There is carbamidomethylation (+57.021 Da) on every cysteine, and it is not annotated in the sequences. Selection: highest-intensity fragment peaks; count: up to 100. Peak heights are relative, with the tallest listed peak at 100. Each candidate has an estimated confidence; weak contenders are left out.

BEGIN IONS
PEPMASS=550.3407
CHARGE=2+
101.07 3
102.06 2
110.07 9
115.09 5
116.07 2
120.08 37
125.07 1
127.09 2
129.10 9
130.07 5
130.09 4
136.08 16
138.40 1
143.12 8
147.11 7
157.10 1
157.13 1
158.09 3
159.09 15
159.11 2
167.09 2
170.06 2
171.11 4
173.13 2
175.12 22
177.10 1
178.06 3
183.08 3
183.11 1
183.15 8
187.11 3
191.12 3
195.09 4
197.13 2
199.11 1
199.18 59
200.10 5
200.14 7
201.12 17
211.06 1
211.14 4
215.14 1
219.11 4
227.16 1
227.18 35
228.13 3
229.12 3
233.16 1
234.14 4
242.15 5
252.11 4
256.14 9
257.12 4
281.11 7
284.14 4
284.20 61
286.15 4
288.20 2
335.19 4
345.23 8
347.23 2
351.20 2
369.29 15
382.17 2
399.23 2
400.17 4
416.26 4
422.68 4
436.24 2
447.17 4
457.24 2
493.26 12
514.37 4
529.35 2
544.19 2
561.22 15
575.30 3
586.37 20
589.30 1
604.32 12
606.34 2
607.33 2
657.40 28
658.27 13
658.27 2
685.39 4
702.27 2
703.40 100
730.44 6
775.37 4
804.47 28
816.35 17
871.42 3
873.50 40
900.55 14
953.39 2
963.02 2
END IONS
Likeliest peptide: LLGLPIGTTSK
How sure: 0.99
Lower-ranked matches: none in contention
Chemical formula: C50H90N12O15
Theoretical neutral mass: 1098.6649 Da
Bond coverage: 9 of 10
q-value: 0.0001
Taxon: Danio rerio
Measured neutral mass: 1098.667 Da
Order taken from the database: none
Ion assignments: y7 (703.40), b3 (284.20), a2 (199.18), y9 (873.50), b2 (227.18), y5 (493.26), y1-H2O (129.10), y1 (147.11), y1-NH3 (130.09), y7-H2O (685.39), y3 (335.19), y2 (234.14), y4 (436.24), y6 (606.34)

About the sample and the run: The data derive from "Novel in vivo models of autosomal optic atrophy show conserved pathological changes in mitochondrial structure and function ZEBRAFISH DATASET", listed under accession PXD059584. Taxonomy: Danio rerio. Sample conditions: material: larval heads. Protease used: trypsin. Measured on Q Exactive. These are deconvoluted peaks, so an ion of higher charge, the precursor included, can appear at its 1+ m/z.